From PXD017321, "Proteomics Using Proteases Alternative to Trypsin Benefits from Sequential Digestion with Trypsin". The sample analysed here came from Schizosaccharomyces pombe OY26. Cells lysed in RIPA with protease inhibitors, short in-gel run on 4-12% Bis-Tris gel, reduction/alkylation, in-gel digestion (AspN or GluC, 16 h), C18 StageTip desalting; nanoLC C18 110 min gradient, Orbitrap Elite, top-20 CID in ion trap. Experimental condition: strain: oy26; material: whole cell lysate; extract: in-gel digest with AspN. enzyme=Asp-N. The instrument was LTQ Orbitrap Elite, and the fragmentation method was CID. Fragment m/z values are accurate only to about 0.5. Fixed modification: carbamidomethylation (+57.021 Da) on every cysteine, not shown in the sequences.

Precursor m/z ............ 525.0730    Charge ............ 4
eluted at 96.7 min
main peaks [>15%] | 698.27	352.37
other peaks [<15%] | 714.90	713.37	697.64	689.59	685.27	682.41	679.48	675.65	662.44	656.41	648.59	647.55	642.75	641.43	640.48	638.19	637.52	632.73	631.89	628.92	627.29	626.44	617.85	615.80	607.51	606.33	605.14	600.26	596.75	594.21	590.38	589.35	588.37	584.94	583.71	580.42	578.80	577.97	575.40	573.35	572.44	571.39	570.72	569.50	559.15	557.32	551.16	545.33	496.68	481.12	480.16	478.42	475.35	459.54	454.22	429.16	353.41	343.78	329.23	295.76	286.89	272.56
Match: DALEKGVKLVLIDPKKFAI
Confidence: 99%
PTMs: none; Share of listed intensity explained: 60%; Source protein: Probable sulfite reductase [NADPH] flavoprotein component (SPCC584.01c, Q09878); Protein positions: 481-499; Residues the ladder does not order: D1-A2, L3-K5, G6-V7, V10-D13, K15-I19
Peaks accounted for: {"y6^2+ or b10^3+": 352.37, "b13^2+": 698.27, "y17^3+": 638.19, "y10^2+": 572.44, "b5": 557.32, "y5": 606.33, "b7": 713.37, "y11^2+": 628.92, "y5 isotope": 607.51}